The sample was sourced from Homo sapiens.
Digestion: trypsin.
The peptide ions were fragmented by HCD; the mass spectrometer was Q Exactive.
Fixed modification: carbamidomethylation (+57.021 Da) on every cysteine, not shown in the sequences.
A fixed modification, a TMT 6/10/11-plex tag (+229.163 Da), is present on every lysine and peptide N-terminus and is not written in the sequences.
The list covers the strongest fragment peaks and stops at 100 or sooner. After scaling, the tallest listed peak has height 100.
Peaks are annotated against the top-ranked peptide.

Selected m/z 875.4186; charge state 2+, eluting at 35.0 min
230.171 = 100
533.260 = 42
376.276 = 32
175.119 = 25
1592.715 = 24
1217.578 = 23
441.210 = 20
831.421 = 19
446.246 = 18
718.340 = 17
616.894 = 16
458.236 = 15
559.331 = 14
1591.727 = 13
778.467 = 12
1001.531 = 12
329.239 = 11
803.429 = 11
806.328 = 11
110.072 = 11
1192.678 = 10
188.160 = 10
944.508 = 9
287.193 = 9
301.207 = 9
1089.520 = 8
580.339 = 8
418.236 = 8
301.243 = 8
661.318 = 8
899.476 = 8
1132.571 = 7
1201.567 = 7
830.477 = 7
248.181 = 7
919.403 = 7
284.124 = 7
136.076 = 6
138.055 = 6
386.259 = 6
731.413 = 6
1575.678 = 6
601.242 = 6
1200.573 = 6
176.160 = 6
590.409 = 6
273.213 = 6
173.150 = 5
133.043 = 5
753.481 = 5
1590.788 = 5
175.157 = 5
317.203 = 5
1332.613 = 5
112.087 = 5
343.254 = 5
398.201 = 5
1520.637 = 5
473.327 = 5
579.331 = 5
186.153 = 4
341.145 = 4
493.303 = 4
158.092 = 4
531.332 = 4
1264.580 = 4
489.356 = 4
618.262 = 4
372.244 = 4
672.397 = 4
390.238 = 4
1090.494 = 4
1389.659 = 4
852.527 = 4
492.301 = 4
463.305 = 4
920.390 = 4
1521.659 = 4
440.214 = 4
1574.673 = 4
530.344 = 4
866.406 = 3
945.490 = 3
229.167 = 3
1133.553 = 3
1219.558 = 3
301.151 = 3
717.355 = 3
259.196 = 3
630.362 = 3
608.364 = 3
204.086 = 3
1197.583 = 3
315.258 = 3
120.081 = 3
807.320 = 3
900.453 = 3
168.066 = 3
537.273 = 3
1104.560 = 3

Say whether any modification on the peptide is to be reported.
No, there is none to report.

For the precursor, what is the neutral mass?
1748.823 Da, where the mass equals 2 times (m/z − 1.00728).

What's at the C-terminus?
It is arginine (R).

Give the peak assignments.
112.087 → R-NH3 immonium
133.043 → C(cam) immonium
158.092 → y1-NH3+
175.119 → y1+
230.171 → intact tag
259.196 → a1+
284.124 → int. PGE
287.193 → b1+
390.238 → a2+
418.236 → b2+
441.210 → y4-NH3+
458.236 → y4+
533.260 → b3+
601.242 → y5-NH3+
618.262 → y5+
661.318 → b4+
718.340 → b5+
803.429 → a6+
806.328 → y7+
831.421 → b6+
866.406 → parent-H2O++
944.508 → b7+
1001.531 → b8+
1089.520 → y10+
1132.571 → b9+
1217.578 → y11+
1332.613 → y12+
1389.659 → b11+

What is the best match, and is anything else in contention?
GMDQGLLGMCPGER
Reliability: 99%
Alternative assignments: n/a

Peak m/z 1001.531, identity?
That's b8+ at m/z 1001.531, in other words the first 8 residues (GMDQGLLG), charge 1+.

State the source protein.
Peptidyl-prolyl cis-trans isomerase FKBP10 (FKBP10, Q96AY3), residues 213 to 226.